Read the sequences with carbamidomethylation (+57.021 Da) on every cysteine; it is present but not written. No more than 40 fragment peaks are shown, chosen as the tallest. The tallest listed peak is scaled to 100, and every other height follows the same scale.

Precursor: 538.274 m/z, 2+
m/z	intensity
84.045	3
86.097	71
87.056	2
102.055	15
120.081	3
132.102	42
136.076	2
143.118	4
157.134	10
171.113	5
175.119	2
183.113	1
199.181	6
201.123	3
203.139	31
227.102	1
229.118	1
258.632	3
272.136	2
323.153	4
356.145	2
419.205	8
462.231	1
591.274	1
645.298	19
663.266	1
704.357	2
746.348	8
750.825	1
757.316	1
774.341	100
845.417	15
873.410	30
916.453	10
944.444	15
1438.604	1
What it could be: {"RDFPEEVAI": "firm"}
Mods: none
Molecular formula: C48H74N12O16
Theoretical neutral mass: 1074.5346 Da
Share of listed intensity explained: 93%
Source protein: Pro-glucagon (Gcg, P55095)
Precursor neutral mass: 1074.533 Da
Peak assignments: 84.045 immonium E-H2O, 86.097 immonium L/I, 102.055 immonium E, 120.081 immonium F, 132.102 y1, 143.118 int(VA-CO), 171.113 int(VA), 201.123 int(EV-CO), 203.139 y2, 227.102 int(PE), 229.118 int(EV), 258.632 b4 2+, 272.136 b2, 323.153 b5 2+, 356.145 int(PEE), 419.205 b3, 645.298 b5, 746.348 a6, 757.316 b6-NH3, 774.341 b6, 845.417 a7, 873.410 b7, 916.453 a8, 944.444 b8

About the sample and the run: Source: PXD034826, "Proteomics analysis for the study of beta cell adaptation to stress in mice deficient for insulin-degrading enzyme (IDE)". The biological material was derived from Mus musculus. The peptides come from proteins digested with trypsin. The peptides were measured on timsTOF. These are deconvoluted peaks, so an ion of higher charge, the precursor included, can appear at its 1+ m/z.